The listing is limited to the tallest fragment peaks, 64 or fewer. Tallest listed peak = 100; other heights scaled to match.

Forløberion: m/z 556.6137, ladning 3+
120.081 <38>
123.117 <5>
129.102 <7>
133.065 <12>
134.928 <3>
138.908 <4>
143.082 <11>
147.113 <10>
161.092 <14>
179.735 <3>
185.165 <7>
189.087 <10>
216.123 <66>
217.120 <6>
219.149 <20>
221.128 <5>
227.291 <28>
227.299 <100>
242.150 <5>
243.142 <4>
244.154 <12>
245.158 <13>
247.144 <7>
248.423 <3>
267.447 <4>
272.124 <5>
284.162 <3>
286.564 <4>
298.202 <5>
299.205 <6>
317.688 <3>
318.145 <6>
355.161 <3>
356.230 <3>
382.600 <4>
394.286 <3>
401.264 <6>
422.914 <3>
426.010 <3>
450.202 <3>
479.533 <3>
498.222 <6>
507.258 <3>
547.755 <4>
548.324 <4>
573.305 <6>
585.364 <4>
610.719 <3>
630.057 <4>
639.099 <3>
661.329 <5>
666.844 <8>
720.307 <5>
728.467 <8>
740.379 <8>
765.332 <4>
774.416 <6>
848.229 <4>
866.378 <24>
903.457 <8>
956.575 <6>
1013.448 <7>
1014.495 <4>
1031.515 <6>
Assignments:
* 147.113 = y1 +K
* 661.329 = y5
* 774.416 = y6 +L
* 903.457 = y7 +E
* 1031.515 = y8 +Q
* 666.844 = y11 2+ +STL
* 740.379 = y12 2+ +F
* 189.087 = b2 +ST
* 129.102 = y1-H2O
* 1014.495 = y8-NH3
* 507.258 = y8-H2O 2+
* 318.145 = b3-H2O
* 161.092 = a2
* 120.081 = imm(F)
Top hit: STFSTLQELVDHYK (prob. 99%)
PTMs: none; Elemental formula: C75H114N18O25; Mass error: -0.6 ppm; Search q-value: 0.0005; Species: Homo sapiens; Order taken from the database: S1-T2, S4-L6, V10-Y13

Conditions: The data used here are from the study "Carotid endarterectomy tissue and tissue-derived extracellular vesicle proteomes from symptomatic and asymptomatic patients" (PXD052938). This sample is of Homo sapiens origin. Carotid endarterectomy specimens from symptomatic and asymptomatic patients were dissected into the maximally diseased plaque zone and adjacent marginal zones. Extracellular vesicles were isolated from each region and profiled by label-free proteomics alongside a subset of intact tissues. The aim is to see how the plaque vesicle proteome differs by symptom status and tissue region. Proteolysis was carried out with trypsin. MS instrument: Orbitrap Exploris 480 | fragmentation: HCD.